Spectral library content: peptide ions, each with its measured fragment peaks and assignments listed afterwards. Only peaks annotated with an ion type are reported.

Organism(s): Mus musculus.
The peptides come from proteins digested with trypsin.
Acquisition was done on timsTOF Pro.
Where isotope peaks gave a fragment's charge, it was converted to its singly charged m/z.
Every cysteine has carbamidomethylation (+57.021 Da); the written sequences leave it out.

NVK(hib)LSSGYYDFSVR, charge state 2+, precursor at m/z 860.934
400.26 (13) (a3), 410.24 (11) (b3-H2O)
428.25 (27) (b3), 508.29 (26) (y4)
541.33 (41) (b4), 623.31 (11) (y5)
628.37 (28) (b5), 949.44 (17) (y7)
1080.54 (15) (b9-H2O), 1093.49 (22) (y9)
1180.54 (73) (y10), 1293.62 (40) (y11)
1360.65 (11) (b11), 1507.75 (100) (y12)
Confidence in the match: fairly confident